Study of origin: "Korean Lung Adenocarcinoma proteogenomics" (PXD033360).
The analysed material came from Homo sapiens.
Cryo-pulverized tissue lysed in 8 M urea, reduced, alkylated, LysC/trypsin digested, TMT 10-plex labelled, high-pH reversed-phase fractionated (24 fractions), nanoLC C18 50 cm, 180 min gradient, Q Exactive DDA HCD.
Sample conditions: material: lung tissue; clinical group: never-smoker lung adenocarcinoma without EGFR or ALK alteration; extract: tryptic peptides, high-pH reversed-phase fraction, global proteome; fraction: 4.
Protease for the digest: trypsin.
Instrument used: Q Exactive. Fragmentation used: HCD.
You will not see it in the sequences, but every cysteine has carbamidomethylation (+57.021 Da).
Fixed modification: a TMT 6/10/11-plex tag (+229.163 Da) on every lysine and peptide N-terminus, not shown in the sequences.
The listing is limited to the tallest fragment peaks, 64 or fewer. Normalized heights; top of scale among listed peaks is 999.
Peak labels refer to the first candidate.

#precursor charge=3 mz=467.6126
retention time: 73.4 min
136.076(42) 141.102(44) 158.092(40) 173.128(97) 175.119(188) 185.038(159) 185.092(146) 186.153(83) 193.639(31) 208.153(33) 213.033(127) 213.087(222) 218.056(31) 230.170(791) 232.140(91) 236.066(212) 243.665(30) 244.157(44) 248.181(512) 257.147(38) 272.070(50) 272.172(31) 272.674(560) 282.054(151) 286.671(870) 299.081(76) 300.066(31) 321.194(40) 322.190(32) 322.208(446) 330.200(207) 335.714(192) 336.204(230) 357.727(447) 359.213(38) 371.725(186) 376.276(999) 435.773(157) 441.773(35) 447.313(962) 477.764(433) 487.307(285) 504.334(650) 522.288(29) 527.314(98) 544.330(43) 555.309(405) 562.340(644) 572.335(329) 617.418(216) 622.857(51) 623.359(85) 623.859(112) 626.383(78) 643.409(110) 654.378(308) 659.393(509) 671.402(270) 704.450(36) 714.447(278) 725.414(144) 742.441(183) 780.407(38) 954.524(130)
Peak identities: {"376.276": "y1 +K", "447.313": "y2 +A", "562.340": "y3 +D", "659.393": "y4 +P", "330.200": "y4++", "742.441": "b4", "371.725": "b4++", "954.524": "b6 +PD", "477.764": "b6++", "544.330": "y3-H2O", "321.194": "y4-H2O++", "714.447": "a4", "136.076": "imm Y", "230.170": "intact tag"}
Hits: {"VYHLPDAK": 0.70, "other": 0.30}
Precursor neutral mass: 1399.816 Da